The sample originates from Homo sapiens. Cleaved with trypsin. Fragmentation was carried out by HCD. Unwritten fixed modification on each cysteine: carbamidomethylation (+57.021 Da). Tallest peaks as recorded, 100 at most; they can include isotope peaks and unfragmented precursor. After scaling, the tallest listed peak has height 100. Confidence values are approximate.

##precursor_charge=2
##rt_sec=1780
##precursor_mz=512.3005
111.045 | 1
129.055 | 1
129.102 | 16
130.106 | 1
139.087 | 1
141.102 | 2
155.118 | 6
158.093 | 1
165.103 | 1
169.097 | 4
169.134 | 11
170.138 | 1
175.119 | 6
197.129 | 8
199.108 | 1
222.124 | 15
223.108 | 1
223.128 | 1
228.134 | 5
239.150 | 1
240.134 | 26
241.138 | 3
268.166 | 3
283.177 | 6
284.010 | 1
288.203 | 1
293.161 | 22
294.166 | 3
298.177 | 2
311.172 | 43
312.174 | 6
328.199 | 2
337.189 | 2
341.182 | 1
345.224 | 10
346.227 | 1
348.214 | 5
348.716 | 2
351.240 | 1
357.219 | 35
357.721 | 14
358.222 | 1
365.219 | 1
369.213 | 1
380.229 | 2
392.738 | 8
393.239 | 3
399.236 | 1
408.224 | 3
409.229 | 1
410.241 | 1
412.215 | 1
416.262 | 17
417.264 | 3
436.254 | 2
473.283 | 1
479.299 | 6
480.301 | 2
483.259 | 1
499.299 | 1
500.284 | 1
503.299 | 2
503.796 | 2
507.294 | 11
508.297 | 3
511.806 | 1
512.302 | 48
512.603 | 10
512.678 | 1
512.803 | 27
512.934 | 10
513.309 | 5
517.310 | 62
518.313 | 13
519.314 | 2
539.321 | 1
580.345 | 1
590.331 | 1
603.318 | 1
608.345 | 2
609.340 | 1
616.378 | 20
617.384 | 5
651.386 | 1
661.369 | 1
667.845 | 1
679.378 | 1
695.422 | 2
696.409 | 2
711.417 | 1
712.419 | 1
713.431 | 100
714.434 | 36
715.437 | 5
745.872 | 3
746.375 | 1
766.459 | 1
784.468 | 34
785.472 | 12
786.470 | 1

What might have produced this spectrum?
#1 [Gln->pyro-Glu]-QKAPVTAGLR (almost certain, 99%)

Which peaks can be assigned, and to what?
175.119 y1, 288.203 y2, 345.224 y3, 416.262 y4, 517.310 y5, 616.378 y6, 713.431 y7, 357.219 y7^2, 784.468 y8, 392.738 y8^2, 240.134 b2, 311.172 b3, 408.224 b4, 507.294 b5, 608.345 b6, 679.378 b7, 158.093 y1-NH3, 328.199 y3-NH3, 399.236 y4-NH3, 499.299 y5-H2O, 500.284 y5-NH3, 695.422 y7-H2O, 696.409 y7-NH3, 348.214 y7-H2O^2, 766.459 y8-H2O, 222.124 b2-H2O, 223.108 b2-NH3, 293.161 b3-H2O, 590.331 b6-H2O, 661.369 b7-H2O, 283.177 a3, 380.229 a4, 479.299 a5, 580.345 a6, 651.386 a7, 503.299 precursor-H2O^2, 512.302 precursor^2, 141.102 int(AP-CO), 169.097 int(AP), 169.134 int(PV-CO), 197.129 int(PV), 268.166 int(APV), 298.177 int(PVT), 369.213 int(APVT), 539.321 int(PVTAGL), 170.138 int(PV-CO) iso1, 223.128 b2-H2O iso1, 241.138 b2 iso1, 294.166 b3-H2O iso1, 312.174 b3 iso1, 346.227 y3 iso1, 348.716 y7-H2O^2 iso1, 357.721 y7^2 iso1, 358.222 y7^2 iso2, 393.239 y8^2 iso1, 409.229 b4 iso1, 417.264 y4 iso1, 480.301 a5 iso1, 503.796 precursor-H2O^2 iso1, 508.297 b5 iso1, 512.803 precursor^2 iso1, 513.309 precursor^2 iso2, 518.313 y5 iso1, 519.314 y5 iso2, 617.384 y6 iso1, 714.434 y7 iso1, 715.437 y7 iso2, 785.472 y8 iso1, 786.470 y8 iso2

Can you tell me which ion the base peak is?
m/z 713.431 is y7: the last 7 residues (PVTAGLR), charge 1+.